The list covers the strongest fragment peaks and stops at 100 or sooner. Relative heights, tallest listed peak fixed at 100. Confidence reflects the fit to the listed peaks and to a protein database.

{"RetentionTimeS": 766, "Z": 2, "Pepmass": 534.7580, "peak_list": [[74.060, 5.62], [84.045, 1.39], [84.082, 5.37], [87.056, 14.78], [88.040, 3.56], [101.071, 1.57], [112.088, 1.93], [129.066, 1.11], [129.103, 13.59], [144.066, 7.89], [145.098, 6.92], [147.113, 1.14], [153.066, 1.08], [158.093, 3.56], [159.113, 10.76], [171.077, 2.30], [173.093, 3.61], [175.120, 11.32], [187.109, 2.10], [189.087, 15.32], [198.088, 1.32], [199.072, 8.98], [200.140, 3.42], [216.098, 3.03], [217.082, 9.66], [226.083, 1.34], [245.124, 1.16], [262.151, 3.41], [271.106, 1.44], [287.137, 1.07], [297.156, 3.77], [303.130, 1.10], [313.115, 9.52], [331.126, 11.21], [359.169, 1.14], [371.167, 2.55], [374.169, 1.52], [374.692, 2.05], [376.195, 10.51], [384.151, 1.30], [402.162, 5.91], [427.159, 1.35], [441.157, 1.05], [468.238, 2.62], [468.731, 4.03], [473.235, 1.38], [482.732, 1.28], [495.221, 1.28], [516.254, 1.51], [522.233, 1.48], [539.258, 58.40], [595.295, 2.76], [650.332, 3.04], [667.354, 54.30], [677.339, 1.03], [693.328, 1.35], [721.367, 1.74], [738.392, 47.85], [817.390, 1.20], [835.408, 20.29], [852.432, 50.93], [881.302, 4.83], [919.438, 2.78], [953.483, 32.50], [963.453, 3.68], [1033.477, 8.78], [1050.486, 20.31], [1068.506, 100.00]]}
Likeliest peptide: DTNAKYNSR [99%]
Mods: none | Molecular formula: C43H69N15O17 | Mass error: +1.7 ppm | Explained intensity: 81% | Backbone bonds with an ion: 8 of 8 | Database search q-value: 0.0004 | From protein: ADP-ribosylation factor GTPase-activating protein 3 (ARFGAP3, Q9NP61) | Residues the ladder does not order: none
Annotation: 175.120 -> y1 | 262.151 -> y2 | 376.195 -> y3 | 539.258 -> y4 | 667.354 -> y5 | 738.392 -> y6 | 852.432 -> y7 | 953.483 -> y8 | 217.082 -> b2 | 331.126 -> b3 | 402.162 -> b4 | 693.328 -> b6 | 158.093 -> y1-NH3 | 245.124 -> y2-NH3 | 359.169 -> y3-NH3 | 522.233 -> y4-NH3 | 650.332 -> y5-NH3 | 721.367 -> y6-NH3 | 835.408 -> y7-NH3 | 468.238 -> y8-H2O^2+ | 468.731 -> y8-NH3^2+ | 199.072 -> b2-H2O | 313.115 -> b3-H2O | 384.151 -> b4-H2O | 88.040 -> a1 | 189.087 -> a2 | 303.130 -> a3 | 374.169 -> a4 | 1068.506 -> parent | 198.088 -> int(TN-H2O) | 200.140 -> int(AK) | 216.098 -> int(TN) | 287.137 -> int(TNA) | 74.060 -> Imm-T | 84.082 -> Imm-K-NH3 | 87.056 -> Imm-N | 112.088 -> Imm-R-NH3

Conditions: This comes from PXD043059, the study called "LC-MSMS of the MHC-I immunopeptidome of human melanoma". Source species: Homo sapiens. No protease was used to prepare these peptides. Instrument of acquisition: orbitrap.